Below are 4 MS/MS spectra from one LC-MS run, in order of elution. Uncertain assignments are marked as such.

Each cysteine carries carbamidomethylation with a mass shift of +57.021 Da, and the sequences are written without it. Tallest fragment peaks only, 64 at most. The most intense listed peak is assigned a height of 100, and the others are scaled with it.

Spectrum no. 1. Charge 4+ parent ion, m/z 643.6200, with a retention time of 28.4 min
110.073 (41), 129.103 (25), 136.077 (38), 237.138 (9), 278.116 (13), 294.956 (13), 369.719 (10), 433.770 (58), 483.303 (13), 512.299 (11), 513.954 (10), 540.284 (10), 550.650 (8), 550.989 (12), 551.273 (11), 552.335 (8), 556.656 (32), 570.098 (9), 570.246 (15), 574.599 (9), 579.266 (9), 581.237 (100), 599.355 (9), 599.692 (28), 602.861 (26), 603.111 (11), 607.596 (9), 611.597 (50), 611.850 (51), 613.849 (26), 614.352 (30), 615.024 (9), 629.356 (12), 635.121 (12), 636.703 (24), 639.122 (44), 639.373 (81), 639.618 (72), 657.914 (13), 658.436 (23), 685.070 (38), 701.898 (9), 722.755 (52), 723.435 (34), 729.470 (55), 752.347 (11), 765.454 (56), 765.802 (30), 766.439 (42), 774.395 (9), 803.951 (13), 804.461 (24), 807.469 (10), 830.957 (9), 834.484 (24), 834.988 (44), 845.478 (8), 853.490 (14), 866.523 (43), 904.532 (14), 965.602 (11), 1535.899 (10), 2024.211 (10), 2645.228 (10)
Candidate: YNKLKEKHSELVHVHAELLRK (0.90)
Monoisotopic mass: 2570.4445 Da
Annotated peaks: 639.373 = parent-NH3++++ | 639.618 = parent-NH3++++ 13C | 433.770 = y7++ | 765.454 = y19+++ | 729.470 = y6 | 722.755 = y18+++ | 639.122 = parent-H2O++++ | 834.988 = y14++ 13C | 866.523 = y7 | 110.073 = imm. H | 136.077 = imm. Y | 685.070 = y17+++ | 556.656 = y14+++ | 602.861 = y20++++ | 129.103 = y1-H2O | 834.484 = y14++ | 658.436 = y5 | 853.490 = b14++ | 904.532 = b7 | 278.116 = b2 | 483.303 = y8++ | 657.914 = y11++ | 803.951 = b13++ | 603.111 = y20++++ 13C | 512.299 = b8-H2O++ | 965.602 = y8 | 237.138 = VH internal | 599.355 = y15+++

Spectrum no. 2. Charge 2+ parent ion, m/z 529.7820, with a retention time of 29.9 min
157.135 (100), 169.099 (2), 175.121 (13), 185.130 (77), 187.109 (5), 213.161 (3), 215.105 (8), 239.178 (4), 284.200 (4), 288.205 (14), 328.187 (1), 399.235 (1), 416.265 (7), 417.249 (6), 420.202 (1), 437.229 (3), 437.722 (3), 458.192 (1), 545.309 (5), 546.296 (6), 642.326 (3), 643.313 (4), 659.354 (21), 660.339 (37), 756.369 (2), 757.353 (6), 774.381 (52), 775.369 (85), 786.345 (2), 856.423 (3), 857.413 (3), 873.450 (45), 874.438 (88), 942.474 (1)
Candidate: ALVDN(deam)EQLR (0.70); or ALVDNEQ(deam)LR (0.25)
Too few site-determining ions to place the modification firmly.
Annotated peaks for the first candidate: 157.135 = a2 | 874.438 = y7 | 775.369 = y6 | 185.130 = b2 | 660.339 = y5 | 288.205 = y2 | 175.121 = y1 | 215.105 = VD internal | 416.265 = y3 | 757.353 = y6-H2O | 187.109 = VD-CO internal | 545.309 = y4 | 284.200 = b3 | 643.313 = y5-NH3 | 437.722 = y7++ | 213.161 = LV internal | 642.326 = y5-H2O | 857.413 = y7-NH3 | 856.423 = y7-H2O | 399.235 = y3-NH3 | 328.187 = LVD internal

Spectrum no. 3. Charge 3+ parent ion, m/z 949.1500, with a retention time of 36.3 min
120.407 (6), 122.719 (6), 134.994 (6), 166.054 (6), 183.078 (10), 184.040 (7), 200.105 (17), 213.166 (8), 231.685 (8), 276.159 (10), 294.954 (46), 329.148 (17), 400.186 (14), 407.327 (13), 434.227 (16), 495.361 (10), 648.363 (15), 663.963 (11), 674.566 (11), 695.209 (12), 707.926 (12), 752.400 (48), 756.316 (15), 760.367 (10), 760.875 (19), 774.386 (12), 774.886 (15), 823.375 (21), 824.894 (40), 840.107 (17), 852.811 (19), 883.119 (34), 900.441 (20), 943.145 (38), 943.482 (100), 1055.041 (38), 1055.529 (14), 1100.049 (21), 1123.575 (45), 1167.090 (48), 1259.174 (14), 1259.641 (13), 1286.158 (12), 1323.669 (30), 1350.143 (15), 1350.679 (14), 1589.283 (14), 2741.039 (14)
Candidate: AQEALSHTEQSKSELSSRLDTLSAEK (0.90)
Monoisotopic mass: 2844.4101 Da
Annotated peaks: 943.482 = parent-NH3+++ | 1167.090 = y21++ | 1123.575 = y20++ | 1055.041 = y19++ | 943.145 = parent-H2O+++ | 1323.669 = y24++ | 200.105 = b2 | 329.148 = b3 | 434.227 = y4 | 648.363 = y6 | 400.186 = b4 | 183.078 = b2-NH3 | 276.159 = y2

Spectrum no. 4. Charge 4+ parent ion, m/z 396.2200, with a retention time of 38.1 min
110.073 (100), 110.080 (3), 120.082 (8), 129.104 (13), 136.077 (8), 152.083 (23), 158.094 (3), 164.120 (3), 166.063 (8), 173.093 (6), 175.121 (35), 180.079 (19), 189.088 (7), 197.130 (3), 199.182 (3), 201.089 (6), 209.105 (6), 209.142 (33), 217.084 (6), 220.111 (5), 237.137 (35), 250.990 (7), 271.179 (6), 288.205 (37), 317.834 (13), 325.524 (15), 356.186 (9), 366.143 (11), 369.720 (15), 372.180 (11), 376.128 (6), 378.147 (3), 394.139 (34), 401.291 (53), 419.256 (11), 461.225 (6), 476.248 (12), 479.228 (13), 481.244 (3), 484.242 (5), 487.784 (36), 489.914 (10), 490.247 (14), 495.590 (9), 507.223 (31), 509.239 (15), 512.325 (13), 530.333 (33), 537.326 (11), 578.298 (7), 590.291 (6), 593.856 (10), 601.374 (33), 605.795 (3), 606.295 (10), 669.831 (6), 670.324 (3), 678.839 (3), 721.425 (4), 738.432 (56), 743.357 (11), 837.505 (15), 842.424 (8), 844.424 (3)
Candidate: (ac)-HSELVHVHAELLR (0.99)
Monoisotopic mass: 1580.8423 Da
Annotated peaks: 110.073 = imm. H | 738.432 = y6 | 401.291 = y3 | 288.205 = y2 | 487.784 = y8++ | 175.121 = y1 | 237.137 = VH internal | 209.142 = VH-CO internal | 601.374 = y5 | 530.333 = y4 | 152.083 = a1 | 180.079 = b1 | 509.239 = b4 | 325.524 = y8+++ | 369.720 = y6++ | 837.505 = y7 | 512.325 = y4-H2O | 419.256 = y7++ | 537.326 = y9++ | 593.856 = y10++ | 189.088 = SE-CO internal | 217.084 = SE internal | 173.093 = AE-CO internal | 271.179 = y2-NH3 | 590.291 = b5-H2O | 209.105 = HA internal | 201.089 = AE internal | 378.147 = b3-H2O | 158.094 = y1-NH3 | 481.244 = a4

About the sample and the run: Sample organism: Homo sapiens. The proteins were cleaved with trypsin. Fragmentation was carried out by HCD.